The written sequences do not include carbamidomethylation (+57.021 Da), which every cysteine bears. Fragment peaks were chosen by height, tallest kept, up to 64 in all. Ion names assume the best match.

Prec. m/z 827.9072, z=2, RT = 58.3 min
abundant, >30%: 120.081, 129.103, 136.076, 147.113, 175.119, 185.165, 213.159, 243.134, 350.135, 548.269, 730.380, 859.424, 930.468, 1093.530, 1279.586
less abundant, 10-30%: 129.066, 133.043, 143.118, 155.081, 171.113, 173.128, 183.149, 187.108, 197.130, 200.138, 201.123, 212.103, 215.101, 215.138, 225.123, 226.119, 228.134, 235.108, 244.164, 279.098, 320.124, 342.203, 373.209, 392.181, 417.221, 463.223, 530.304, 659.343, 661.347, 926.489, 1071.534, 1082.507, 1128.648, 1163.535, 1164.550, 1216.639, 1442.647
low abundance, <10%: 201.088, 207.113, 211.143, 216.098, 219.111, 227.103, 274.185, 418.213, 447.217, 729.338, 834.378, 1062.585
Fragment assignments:
- 175.12: y1
- 417.22: y4
- 530.30: y5
- 659.34: y6
- 730.38: y7
- 859.42: y8
- 930.47: y9
- 1093.53: y10
- 1164.55: y11
- 1279.59: y12
- 1442.65: y13
- 213.16: b2
- 185.17: a2
- 143.12: int(LG-CO)
- 171.11: int(LG)
- 201.09: int(AE)
- 207.11: int(AY-CO)
- 215.14: int(EL-CO)
- 225.12: int(EL-H2O)
- 235.11: int(AY)
- 243.13: int(EL)
- 279.10: int(YD)
- 350.14: int(YDA)
- 392.18: int(LYD)
- 136.08: Imm-Y
Call: VLYDAYAEAELGQGR (0.99)
Theoretical neutral mass: 1653.7999 Da
Error: -0.0 ppm
Explained intensity: 56%
From protein: Mitochondrial ribosome-associated GTPase 2 (MTG2, Q9H4K7)
Residues: 387-401
Protein's organism: Homo sapiens

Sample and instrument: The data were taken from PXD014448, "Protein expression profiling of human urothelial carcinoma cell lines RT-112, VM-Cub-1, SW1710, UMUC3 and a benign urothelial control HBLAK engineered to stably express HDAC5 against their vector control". The origin of the sample is Homo sapiens. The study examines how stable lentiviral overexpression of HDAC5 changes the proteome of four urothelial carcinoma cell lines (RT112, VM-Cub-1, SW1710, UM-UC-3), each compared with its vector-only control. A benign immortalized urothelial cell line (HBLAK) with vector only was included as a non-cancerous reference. Conditions of this sample: strain: RT-112; material: cultured cells; genotype: empty vector control; health: urothelial carcinoma; medium: DMEM GlutaMAX with 10% fetal calf serum. Proteins were cut into peptides with trypsin. Measured on Q Exactive (HCD).